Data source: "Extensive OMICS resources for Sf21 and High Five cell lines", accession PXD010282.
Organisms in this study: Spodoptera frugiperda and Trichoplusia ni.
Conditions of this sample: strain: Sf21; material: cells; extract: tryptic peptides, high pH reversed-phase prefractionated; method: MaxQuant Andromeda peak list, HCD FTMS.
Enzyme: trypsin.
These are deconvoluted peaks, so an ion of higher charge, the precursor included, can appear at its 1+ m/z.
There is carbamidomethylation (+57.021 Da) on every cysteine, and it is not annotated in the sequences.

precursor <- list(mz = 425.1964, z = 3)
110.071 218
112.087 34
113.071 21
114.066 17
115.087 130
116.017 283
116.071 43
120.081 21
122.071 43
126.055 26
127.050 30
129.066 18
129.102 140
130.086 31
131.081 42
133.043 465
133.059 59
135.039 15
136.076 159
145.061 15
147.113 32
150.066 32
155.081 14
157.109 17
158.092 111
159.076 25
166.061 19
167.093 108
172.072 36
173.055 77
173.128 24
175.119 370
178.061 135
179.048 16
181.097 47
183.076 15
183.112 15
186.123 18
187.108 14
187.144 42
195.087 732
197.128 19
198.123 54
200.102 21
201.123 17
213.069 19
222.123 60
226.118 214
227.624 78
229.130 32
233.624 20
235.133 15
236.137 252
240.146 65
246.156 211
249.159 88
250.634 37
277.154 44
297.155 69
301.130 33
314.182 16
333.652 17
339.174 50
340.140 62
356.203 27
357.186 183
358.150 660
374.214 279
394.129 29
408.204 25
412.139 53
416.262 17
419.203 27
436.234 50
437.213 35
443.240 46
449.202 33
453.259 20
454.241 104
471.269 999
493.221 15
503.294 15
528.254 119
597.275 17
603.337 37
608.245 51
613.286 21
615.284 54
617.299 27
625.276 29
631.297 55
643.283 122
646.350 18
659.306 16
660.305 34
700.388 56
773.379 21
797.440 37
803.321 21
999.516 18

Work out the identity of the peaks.
110.071 is imm. H | 112.087 is imm. R-NH3 | 133.043 is imm. C(cam) | 136.076 is imm. Y | 145.061 is GD-CO internal | 157.109 is y1-H2O | 158.092 is y1-NH3 | 167.093 is a2 | 173.055 is GD internal | 175.119 is y1 | 195.087 is b2 | 198.123 is PQ-CO internal | 200.102 is QA internal | 226.118 is PQ internal | 227.624 is y4-NH3^2+ | 229.130 is y2-NH3 | 236.137 is y4^2+ | 246.156 is y2 | 249.159 is YI-CO internal | 277.154 is YI internal | 297.155 is PQA internal | 301.130 is HY internal | 340.140 is b3-H2O | 356.203 is y3-H2O | 357.186 is y3-NH3 | 358.150 is b3 | 374.214 is y3 | 449.202 is YIGD internal | 453.259 is y4-H2O | 454.241 is y4-NH3 | 471.269 is y4 | 528.254 is b5 | 615.284 is a6 | 625.276 is b6-H2O | 631.297 is y5 | 643.283 is b6 | 803.321 is b7

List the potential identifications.
- GHYIGDCPQAR | 99%

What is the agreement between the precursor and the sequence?
Expected m/z 425.1963; deviation +0.3 ppm.